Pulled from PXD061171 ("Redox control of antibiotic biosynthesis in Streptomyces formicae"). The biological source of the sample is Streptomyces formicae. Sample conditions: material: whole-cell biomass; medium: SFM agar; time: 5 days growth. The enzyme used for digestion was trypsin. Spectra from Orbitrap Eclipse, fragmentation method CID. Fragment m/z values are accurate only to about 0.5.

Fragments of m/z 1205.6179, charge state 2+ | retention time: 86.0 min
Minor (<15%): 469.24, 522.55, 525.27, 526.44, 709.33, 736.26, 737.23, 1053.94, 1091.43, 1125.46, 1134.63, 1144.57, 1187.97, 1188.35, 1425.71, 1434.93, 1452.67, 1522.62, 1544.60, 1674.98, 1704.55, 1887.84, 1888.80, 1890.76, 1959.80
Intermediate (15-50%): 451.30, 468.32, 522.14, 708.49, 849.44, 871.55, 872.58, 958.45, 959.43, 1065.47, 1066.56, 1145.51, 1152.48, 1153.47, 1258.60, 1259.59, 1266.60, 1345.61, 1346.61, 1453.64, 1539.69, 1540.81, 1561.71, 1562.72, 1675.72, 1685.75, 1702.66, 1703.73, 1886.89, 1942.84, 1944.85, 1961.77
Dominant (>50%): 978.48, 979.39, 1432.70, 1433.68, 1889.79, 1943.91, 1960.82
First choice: [+304.2071]-YGPNLESSGGWSYWAK[+304.2071]
Estimated confidence: 99%
Monoisotopic mass: 2409.2250 Da
Intensity explained: 43%
Bonds covered: 12 of 15
Protein match: Flagellar hook-length control protein FliK (KY5_7610, A0A291QM47)
Position in protein: 141-156
Protein's organism: Streptomyces formicae
Measured neutral mass: 2409.221 Da
Order not shown by the fragments: P3-N4, W14-A15
Interpreted peaks: 451.30 (y1) | 708.49 (y3) | 871.55 (y4) | 958.45 (y5) | 1144.57 (y6) | 1258.60 (y8) | 1345.61 (y9) | 1432.70 (y10) | 1561.71 (y11) | 468.32 (b1) | 525.27 (b2) | 736.26 (b4) | 849.44 (b5) | 978.48 (b6) | 1065.47 (b7) | 1152.48 (b8) | 1266.60 (b10) | 1452.67 (b11) | 1539.69 (b12) | 1702.66 (b13) | 1959.80 (b15) | 1134.63 (b8-H2O) | 1522.62 (b12-NH3) | 1685.75 (b13-NH3) | 1942.84 (y15 or b15-NH3) | 469.24 (b1 isotope) | 709.33 (y3 isotope) | 872.58 (y4 isotope) | 1153.47 (b8 isotope) | 1259.59 (y8 isotope) | 1540.81 (b12 isotope)